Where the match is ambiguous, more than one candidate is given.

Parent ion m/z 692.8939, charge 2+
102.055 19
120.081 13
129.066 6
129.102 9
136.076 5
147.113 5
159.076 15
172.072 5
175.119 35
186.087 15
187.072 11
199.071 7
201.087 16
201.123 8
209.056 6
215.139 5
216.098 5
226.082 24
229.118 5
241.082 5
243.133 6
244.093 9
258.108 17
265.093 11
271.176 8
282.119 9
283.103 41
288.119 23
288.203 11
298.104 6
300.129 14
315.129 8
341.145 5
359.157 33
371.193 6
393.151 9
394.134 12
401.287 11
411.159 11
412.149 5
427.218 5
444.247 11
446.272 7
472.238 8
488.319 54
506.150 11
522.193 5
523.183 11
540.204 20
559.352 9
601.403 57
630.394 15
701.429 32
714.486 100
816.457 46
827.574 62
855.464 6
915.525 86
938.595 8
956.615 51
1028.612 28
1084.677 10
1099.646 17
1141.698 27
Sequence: ENGQEILLSLIR (confident)
Formula: C60H105N17O20
Calculated monoisotopic mass: 1383.7722 Da
Mass error: +0.8 ppm
Share of listed intensity explained: 56%
Backbone bonds with an ion: 10 of 11
Species: Homo sapiens
Observed mass: 1383.773 Da
Ions assigned:
175.119 y1
288.203 y2
401.287 y3
488.319 y4
601.403 y5
714.486 y6
827.574 y7
956.615 y8
1084.677 y9
1141.698 y10
244.093 b2
271.176 y2-NH3
938.595 y8-H2O
226.082 b2-H2O
283.103 b3-H2O
411.159 b4-H2O
412.149 b4-NH3
540.204 b5-H2O
102.055 a1
216.098 a2
172.072 int(NG)
186.087 int(GQ)
201.123 int(LS)
215.139 int(EI-CO)
243.133 int(EI)
258.108 int(QE)
300.129 int(NGQ)
315.129 int(GQE)
371.193 int(QEI)
Another precursor seems to contribute: TGEAIVDAALSALR (2+, m/z 693.88): b2 159.076, b3 288.119, b4 359.157, y4 446.272, b5 472.238, y5 559.352, y6 630.394, y7 701.429, y8 816.457, y9 915.525, y10 1028.612, y11 1099.646

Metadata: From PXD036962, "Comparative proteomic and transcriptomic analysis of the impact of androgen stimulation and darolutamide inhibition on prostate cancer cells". Species: Homo sapiens. Experimental condition: strain: VCaP; material: prostate cancer cell line. Protein cleavage by trypsin. Mass spectrometer Q Exactive Plus, fragmentation HCD.